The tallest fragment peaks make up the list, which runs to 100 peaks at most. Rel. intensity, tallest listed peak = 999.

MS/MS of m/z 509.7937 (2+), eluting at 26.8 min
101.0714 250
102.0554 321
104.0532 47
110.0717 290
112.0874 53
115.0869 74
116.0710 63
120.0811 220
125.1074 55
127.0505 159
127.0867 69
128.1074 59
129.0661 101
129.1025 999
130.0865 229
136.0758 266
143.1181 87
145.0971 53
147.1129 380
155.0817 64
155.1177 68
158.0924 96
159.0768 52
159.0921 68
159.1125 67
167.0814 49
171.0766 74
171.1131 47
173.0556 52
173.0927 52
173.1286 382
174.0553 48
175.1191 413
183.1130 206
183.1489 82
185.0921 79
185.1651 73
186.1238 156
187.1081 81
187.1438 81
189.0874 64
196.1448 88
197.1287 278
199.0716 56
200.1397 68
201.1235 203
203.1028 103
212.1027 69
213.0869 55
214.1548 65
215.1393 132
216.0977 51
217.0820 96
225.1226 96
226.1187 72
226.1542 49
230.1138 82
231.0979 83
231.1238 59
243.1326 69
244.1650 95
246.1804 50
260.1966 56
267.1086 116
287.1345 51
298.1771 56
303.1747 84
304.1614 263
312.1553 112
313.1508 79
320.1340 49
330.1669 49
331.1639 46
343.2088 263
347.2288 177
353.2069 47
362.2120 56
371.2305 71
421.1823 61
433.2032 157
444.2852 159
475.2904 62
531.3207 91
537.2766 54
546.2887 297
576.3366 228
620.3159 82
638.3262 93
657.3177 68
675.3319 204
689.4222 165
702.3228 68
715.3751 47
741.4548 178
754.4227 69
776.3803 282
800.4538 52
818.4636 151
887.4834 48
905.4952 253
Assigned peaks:
ion	m/z
y1	147.1129
y2	246.1804
y3	347.2288
y4	475.2904
y5	576.3366
y6	689.4222
y7	818.4636
y8	905.4952
b2	201.1235
b3	330.1669
y1-H2O	129.1025
y1-NH3	130.0865
y7-H2O	800.4538
y8-H2O	887.4834
b2-H2O	183.1130
b3-H2O	312.1553
a2	173.1286
internal TQT-H2O	313.1508
internal TQT	331.1639
Imm-Q	101.0714
Imm-E	102.0554
Peptide: LSELTQTVK - almost certain
Molecular formula: C44H79N11O16; Mass error: +2.2 ppm; Bond coverage: 8 of 8; Protein: Stretchin-Mlck, isoform U (Strn-Mlck, A0A0B4KG35); Position in protein: 2512-2520; Organism: Drosophila melanogaster; Observed mass: 1017.573 Da; Order not fixed by the main ion series: none
Probably mixed in: AKHEATITELEER (3+, m/z 509.60): y1 175.1191, b2 200.1397, y2 304.1614, y3 433.2032, b5 537.2766, y4 546.2887, b6 638.3262, y5 675.3319, y6 776.3803

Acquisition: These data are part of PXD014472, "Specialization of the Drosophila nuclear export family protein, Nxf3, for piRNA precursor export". The sample was prepared from Drosophila melanogaster. Sample conditions: strain: w1118; material: ovary; genotype: wild type (control); time: 3-5 days old; treatment: Nxf3 immunoprecipitation; extract: anti-Nxf3 immunoprecipitate, on-bead trypsin digest. enzyme=trypsin. Fragmentation: HCD; instrument: Q Exactive HF.